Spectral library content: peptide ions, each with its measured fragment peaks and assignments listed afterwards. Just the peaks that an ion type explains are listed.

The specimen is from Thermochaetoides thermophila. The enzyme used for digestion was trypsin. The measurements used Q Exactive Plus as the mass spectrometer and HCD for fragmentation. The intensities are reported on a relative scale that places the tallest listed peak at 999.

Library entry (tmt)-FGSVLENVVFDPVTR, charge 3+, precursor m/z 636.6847
102.055 53 imm E
120.081 42 imm F
169.133 16 internal-PV-CO
175.119 51 y1
186.123 45 internal-NV-CO
197.128 14 internal-PV
214.118 20 internal-NV
215.139 11 internal-LE-CO
226.082 66 internal-EN-H2O
230.170 14 cleaved tag
236.647 20 y4++
243.133 50 internal-LE
244.092 59 internal-EN
259.139 30 y2-NH3
276.166 18 y2
298.175 11 internal-PVT
357.176 34 internal-LEN
377.238 17 b1
434.259 13 b2
454.277 13 y4-H2O
455.260 58 y4-NH3
472.287 999 y4
493.297 14 a3
503.281 21 b3-H2O
521.291 122 b3
570.287 14 y5-NH3
587.314 104 y5
592.365 72 a4
602.350 37 b4-H2O
620.360 488 b4
705.449 22 a5
733.444 324 b5
734.382 298 y6
833.451 311 y7
862.486 238 b6
932.520 33 y8
948.535 20 a7
976.529 249 b7
1046.562 29 y9
1075.599 31 b8
Assignment confidence: 99%

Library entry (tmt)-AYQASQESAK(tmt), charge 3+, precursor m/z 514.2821
159.076 46 internal-AS
216.098 106 internal-SQ
230.170 288 cleaved tag
258.109 60 internal-QE
301.207 100 b1
376.276 682 y1
387.221 71 y5-H2O++
447.313 497 y2
464.271 349 b2
534.345 999 y3
564.334 68 a3
592.330 850 b3
645.378 145 y4-H2O
722.405 67 a5
732.388 249 b5-H2O
750.399 343 b5
774.421 143 y5-NH3
791.447 111 y5
878.462 137 b6
Assignment confidence: 99%

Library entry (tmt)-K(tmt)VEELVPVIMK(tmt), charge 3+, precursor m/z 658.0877
169.133 145 internal-VP-CO
197.128 141 internal-VP
230.170 114 cleaved tag
310.212 53 internal-LVP
343.751 17 b2++
376.275 237 y1
408.272 62 b3++
408.763 129 y5++
458.296 20 y6++
472.793 465 b4++
507.315 271 y2
514.836 24 y7++
529.335 854 b5++
578.870 805 b6++
587.427 22 b1
620.399 419 y3
627.395 41 b7++
676.930 68 b8++
719.468 139 y4
733.472 20 b9++
816.521 999 y5
915.591 54 y6
944.580 114 b4
1028.674 21 y7
1029.674 41 a5
1057.664 223 b5
1128.737 30 a6
1156.732 221 b6
Assignment confidence: 99%